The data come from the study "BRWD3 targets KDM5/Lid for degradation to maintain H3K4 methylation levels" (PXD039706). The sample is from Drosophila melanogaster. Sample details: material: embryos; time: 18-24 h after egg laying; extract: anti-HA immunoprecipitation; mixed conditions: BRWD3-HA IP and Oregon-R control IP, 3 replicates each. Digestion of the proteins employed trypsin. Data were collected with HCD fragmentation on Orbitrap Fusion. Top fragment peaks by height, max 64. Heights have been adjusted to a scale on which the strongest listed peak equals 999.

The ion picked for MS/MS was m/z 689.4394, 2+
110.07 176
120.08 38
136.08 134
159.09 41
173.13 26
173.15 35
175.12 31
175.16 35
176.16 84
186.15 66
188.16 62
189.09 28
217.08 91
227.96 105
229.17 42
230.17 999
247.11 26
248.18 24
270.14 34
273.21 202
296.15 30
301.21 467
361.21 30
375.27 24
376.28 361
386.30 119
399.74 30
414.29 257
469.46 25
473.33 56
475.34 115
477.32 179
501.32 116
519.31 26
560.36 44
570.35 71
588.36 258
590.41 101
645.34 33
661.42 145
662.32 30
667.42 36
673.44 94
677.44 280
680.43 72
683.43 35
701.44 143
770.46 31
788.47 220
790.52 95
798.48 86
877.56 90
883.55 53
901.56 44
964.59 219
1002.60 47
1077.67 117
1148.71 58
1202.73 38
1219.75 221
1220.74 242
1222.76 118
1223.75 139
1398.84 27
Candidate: [TMT6plex]-AISSISLTK[TMT6plex]
P(correct): 0.99
Molecular formula: C56[13C]8H114N12[15N]2O18 | Calculated monoisotopic mass: 1376.8645 Da | Error: -0.2 ppm | Bonds covered: 8 of 8 | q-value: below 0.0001 | Protein: RH42690p (Dmel\CG3198, Q9W3X8) | Taxon: Drosophila melanogaster | Precursor neutral mass: 1376.864 Da
Marked peaks: tag ion (230.17), a1 (273.21), b1 (301.21), y1 (376.28), a2 (386.30), b2 (414.29), a3 (473.33), y2 (477.32), b3 (501.32), a4 (560.36), b4-H2O (570.35), b4 (588.36), y3 (590.41), a5 (673.44), y4 (677.44), p-H2O++ (680.43), b5-H2O (683.43), b5 (701.44), b6-H2O (770.46), b6 (788.47), y5 (790.52), y6 (877.56), b7-H2O (883.55), b7 (901.56), y7 (964.59), b8 (1002.60), y8 (1077.67)